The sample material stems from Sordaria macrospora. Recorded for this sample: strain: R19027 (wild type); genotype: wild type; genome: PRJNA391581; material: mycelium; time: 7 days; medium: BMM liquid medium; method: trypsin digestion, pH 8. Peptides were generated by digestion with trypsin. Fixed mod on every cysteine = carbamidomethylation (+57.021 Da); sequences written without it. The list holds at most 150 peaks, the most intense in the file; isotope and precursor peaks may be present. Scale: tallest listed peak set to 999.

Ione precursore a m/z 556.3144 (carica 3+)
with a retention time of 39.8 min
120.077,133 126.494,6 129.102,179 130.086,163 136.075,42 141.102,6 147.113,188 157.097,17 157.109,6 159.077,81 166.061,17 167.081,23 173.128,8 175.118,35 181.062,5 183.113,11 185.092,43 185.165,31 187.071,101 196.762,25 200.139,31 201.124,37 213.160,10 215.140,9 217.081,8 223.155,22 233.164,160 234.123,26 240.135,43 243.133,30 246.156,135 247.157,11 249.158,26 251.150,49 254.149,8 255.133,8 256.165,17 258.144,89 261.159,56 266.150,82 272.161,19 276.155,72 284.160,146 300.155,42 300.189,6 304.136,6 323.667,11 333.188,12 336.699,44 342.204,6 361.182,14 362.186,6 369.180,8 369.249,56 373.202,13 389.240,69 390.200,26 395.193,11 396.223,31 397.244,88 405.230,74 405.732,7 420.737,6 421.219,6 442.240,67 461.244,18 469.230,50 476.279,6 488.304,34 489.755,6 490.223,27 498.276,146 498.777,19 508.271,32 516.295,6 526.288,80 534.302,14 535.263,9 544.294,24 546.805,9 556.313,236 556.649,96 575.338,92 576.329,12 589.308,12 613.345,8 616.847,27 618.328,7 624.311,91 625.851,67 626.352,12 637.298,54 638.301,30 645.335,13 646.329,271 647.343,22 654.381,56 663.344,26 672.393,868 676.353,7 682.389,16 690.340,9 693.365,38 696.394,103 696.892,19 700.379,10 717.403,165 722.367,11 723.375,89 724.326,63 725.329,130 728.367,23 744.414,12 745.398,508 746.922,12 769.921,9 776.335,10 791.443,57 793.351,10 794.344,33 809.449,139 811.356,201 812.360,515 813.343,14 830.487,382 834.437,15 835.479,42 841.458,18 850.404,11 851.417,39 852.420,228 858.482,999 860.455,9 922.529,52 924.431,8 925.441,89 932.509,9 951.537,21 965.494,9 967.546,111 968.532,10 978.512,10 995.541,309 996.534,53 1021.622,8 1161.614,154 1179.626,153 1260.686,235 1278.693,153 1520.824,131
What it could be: {"RVGEFGVLHPSVLEK": "99%"}
PTMs: none
Chemical formula: C76H123N21O21
Calculated monoisotopic mass: 1665.9202 Da
Error: +0.7 ppm
Share of listed intensity explained: 70%
Bond coverage: 11 of 14
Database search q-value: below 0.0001
Protein match: phenylalanine--tRNA ligase (SMACR_05125, A0A8S8ZUV8)
Position in protein: 576-590
Protein's organism: Sordaria macrospora
Measured neutral mass: 1665.921 Da
Order not shown by the fragments: R1-E4
Fragment assignments: b2-NH3++ at 120.077 | y1-H2O at 129.102 | y1-NH3 at 130.086 | y1 at 147.113 | int VG at 157.097 | int GE-CO at 159.077 | int PS-H2O at 167.081 | int PS at 185.092 | int VL-CO at 185.165 | int GE at 187.071 | int VL at 213.160 | int LE-CO at 215.140 | int LH-CO at 223.155 | int LE at 243.133 | int LH at 251.150 | y2-H2O at 258.144 | int PSV-H2O at 266.150 | y2 at 276.155 | int PSV at 284.160 | int SVL at 300.189 | b6++ at 323.667 | y6++ at 336.699 | int VLE at 342.204 | b7++ at 373.202 | y3 at 389.240 | y7-H2O++ at 396.223 | int PSVL at 397.244 | y7++ at 405.230 | y7++ isotope at 405.732 | b8-H2O++ at 420.737 | int HPSV at 421.219 | b4 at 442.240 | y4 at 488.304 | b9++ at 498.276 | b9++ isotope at 498.777 | int PSVLE at 526.288 | b10++ at 546.805 | prec+++ at 556.313 | prec+++ isotope at 556.649 | y5 at 575.338 | b5 at 589.308 | y11++ at 613.345 | b6 at 646.329 | y6-H2O at 654.381 | y6 at 672.393 | b13++ at 696.394 | b13++ isotope at 696.892 | a7 at 717.403 | b7-NH3 at 728.367 | b7 at 745.398 | y7-H2O at 791.443 | y7 at 809.449 | a8 at 830.487 | b8-NH3 at 841.458 | b8 at 858.482 | y8 at 922.529 | a9 at 967.546 | b9-NH3 at 978.512 | b9 at 995.541 | b11-H2O at 1161.614 | b11 at 1179.626 | b12-H2O at 1260.686 | b12 at 1278.693 | b14 at 1520.824
Further peaks fit a co-eluting peptide: FLEVYQASR, 2+, precursor 556.79. Ions: y1 at 175.118 | b2 at 261.159 | y3 at 333.188 | b3 at 390.200 | y4 at 461.244 | y5 at 624.311 | y6 at 723.375 | y7 at 852.420